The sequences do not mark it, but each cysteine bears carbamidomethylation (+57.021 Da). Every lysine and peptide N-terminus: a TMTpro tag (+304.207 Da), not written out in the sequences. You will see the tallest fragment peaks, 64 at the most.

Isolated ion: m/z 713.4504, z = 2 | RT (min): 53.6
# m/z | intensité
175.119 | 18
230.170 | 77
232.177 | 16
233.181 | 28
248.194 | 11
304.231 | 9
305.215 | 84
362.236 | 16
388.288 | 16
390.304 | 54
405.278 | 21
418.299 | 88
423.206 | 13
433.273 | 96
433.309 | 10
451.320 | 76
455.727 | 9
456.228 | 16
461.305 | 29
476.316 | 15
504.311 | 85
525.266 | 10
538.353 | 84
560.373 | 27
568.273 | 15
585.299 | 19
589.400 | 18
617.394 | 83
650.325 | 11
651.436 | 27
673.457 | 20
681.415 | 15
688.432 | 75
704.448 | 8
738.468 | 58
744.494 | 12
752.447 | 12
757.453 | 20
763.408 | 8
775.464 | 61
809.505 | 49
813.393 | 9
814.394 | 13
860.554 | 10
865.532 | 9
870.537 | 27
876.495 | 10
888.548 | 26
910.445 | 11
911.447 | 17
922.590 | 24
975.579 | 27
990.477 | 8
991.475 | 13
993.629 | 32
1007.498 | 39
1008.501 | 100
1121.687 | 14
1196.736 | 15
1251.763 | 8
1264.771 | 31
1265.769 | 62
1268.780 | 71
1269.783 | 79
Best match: QALASISK
Probability correct: 99%
Mods: only the fixed ones; Chemical formula: C51[13C]14H114N12[15N]4O18; Theoretical neutral mass: 1424.8848 Da; Precursor mass error: +1.0 ppm; Share of listed intensity explained: 49%; Cleavages seen: 7 of 7; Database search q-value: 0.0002; Protein: Leukocyte receptor cluster member 8 (LENG8, Q96PV6); Organism: Homo sapiens; Precursor neutral mass: 1424.886 Da; Order not shown by the fragments: none
Fragment matches:
  451.320 y1
  538.353 y2
  651.436 y3
  738.468 y4
  809.505 y5
  922.590 y6
  993.629 y7
  433.273 b1
  504.311 b2
  617.394 b3
  688.432 b4
  775.464 b5
  888.548 b6
  975.579 b7
  433.309 y1-18
  757.453 b5-18
  870.537 b6-18
  405.278 a1
  476.316 a2
  589.400 a3
  860.554 a6
  704.448 parent-18^2
  305.215 intact tag

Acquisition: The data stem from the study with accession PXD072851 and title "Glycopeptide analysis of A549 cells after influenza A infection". Recorded for this sample: organism: Homo sapiens; influenza A virus; strain: A549; material: cells; fraction: F14. The digestion used trypsin. The experiment used HCD for fragmentation.